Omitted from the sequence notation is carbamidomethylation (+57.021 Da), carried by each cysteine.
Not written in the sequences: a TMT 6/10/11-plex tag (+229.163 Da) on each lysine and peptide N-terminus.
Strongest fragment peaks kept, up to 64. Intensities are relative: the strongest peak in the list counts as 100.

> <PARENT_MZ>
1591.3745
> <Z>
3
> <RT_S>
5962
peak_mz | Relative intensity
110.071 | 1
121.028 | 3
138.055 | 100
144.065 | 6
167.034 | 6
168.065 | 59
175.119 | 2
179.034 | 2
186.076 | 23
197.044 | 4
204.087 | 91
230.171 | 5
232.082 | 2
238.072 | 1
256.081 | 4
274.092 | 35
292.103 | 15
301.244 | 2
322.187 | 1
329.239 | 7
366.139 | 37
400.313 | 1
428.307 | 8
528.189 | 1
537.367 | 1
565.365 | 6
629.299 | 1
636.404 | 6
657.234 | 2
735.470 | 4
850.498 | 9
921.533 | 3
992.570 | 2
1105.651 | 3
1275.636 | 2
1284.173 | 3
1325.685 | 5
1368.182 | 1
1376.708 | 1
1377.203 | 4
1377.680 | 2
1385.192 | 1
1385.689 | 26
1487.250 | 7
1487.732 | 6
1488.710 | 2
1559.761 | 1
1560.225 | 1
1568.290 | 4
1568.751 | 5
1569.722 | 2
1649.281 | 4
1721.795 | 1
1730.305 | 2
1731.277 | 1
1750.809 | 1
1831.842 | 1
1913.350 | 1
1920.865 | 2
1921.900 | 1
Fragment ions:
175.119 y1 +R
322.187 y2 +F
629.299 y5 +GSY
329.239 b1 +V
428.307 b2 +V
565.365 b3 +H
636.404 b4 +A
735.470 b5 +V
850.498 b6 +D
921.533 b7 +A
992.570 b8 +A
1105.651 b9 +L
301.244 a1
400.313 a2
537.367 a3
138.055 HexNAc fragment oxonium
144.065 HexNAc fragment oxonium
168.065 HexNAc-2H2O oxonium
186.076 HexNAc-H2O oxonium
204.087 HexNAc oxonium
274.092 NeuAc-H2O oxonium
292.103 NeuAc oxonium
366.139 HexHexNAc oxonium
528.189 Hex2HexNAc oxonium
657.234 HexHexNAcNeuAc oxonium
1284.173 Y0^2
1385.689 Y1^2
1487.250 Y2^2
1649.281 Y4^2
1730.305 Y5^2
110.071 immonium H
230.171 cleaved tag
Ranked matches:
  VVHAVDAALTAFNAQSN[+2204.7724]GSYFR	high
Elemental formula: C196[13C]4H312N37[15N]O95
Precursor mass error: +3.4 ppm
Intensity explained: 87%
Bond coverage: 12 of 21
Source protein: Alpha-2-HS-glycoprotein (AHSG, A0A8C0P2U0)
Location: 160-181
Species: Canis lupus
Precursor neutral mass: 4771.102 Da
Order not fixed by the main ion series: T10-N17, G18-Y20

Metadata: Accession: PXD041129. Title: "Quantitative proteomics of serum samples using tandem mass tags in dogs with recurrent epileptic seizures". Sample source (organism): Canis lupus. Serum proteins reduced, alkylated, acetone precipitated, trypsin digested, TMT six-plex labeled, combined with internal standard pool; nanoLC C18 120 min gradient, Q Exactive Plus DDA Top8. Conditions of this sample: material: serum. Proteins were proteolysed with trypsin.